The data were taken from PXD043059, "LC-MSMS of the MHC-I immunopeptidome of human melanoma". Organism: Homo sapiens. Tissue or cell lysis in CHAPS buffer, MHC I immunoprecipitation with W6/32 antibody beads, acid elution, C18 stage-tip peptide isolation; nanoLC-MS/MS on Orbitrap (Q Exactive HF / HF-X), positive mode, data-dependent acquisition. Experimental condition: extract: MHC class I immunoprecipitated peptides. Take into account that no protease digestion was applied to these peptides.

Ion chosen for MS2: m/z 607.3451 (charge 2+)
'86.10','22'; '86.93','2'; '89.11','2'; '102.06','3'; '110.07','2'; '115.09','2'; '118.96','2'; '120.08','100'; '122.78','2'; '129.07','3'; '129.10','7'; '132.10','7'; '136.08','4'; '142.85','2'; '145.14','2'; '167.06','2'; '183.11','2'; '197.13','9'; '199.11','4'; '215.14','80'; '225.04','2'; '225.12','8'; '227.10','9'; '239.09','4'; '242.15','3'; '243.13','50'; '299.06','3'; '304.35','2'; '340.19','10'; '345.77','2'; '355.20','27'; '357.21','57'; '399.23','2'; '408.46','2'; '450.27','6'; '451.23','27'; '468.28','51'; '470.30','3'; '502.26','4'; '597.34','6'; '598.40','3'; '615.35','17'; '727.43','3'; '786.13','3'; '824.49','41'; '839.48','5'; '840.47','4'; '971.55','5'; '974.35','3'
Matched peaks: 132.10 y1 +L, 357.21 y3 +PQ, 470.30 y4 +I, 598.40 y5 +K, 727.43 y6 +E, 824.49 y7 +P, 971.55 y8 +F, 243.13 b2 +EI, 242.15 y2-H2O, 340.19 y3-NH3, 225.12 b2-H2O, 839.48 b7-H2O, 102.06 a1, 215.14 a2, 199.11 int(PE-CO), 227.10 int(PE), 355.20 int(PEK), 468.28 int(PEKI), 86.10 immonium L/I, 120.08 immonium F
Plausible peptides:
- EIFPEKIPQL: very high, 99%
Molecular formula: C58H92N12O16; Calculated mass: 1212.6754 Da; Cleavages seen: 7 of 9; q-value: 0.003; Taxon: Homo sapiens; Observed mass: 1212.676 Da